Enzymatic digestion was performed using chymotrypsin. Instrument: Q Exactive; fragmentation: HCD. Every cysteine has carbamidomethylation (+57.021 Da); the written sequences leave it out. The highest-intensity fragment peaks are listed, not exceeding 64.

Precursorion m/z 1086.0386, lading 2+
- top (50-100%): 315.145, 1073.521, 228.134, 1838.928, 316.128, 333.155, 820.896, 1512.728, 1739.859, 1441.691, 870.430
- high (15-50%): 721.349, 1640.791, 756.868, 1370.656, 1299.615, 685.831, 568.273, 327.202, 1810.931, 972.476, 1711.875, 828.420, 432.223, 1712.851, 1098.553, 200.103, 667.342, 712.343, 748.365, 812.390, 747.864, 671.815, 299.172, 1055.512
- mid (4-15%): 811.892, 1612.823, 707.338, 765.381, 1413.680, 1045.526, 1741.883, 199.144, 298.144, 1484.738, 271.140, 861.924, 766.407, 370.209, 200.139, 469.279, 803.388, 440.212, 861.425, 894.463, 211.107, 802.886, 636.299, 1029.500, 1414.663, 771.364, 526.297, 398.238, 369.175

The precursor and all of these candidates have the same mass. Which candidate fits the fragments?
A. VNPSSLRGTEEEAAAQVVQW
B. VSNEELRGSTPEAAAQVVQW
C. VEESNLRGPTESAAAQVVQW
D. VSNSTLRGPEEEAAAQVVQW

Candidate B.

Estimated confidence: 0.99
Ion assignments:
199.144,internal VV
200.103,internal AQ
200.139,internal QV-CO
228.134,internal QV
271.140,internal AAQ
299.172,internal AQV
315.145,y2-H2O
316.128,y2-NH3
327.202,internal QVV
333.155,y2
369.175,internal PEAA
370.209,internal AAQV
398.238,internal AQVV
432.223,y3
440.212,internal PEAAA
568.273,internal PEAAAQ
685.831,b13^2
712.343,b14-H2O^2
721.349,b14^2
747.864,b15-H2O^2
748.365,b15-H2O^2 isotope
756.868,b15^2
811.892,b16-H2O^2
812.390,b16-NH3^2
820.896,b16^2
828.420,b7
861.425,b17-H2O^2
861.924,b17-NH3^2
870.430,b17^2
972.476,b9
1045.526,a10
1055.512,b10-H2O
1073.521,b10
1098.553,y10
1299.615,b12
1370.656,b13
1441.691,b14
1484.738,a15
1512.728,b15
1640.791,b16
1739.859,b17
1741.883,y16
1810.931,a18
1838.928,b18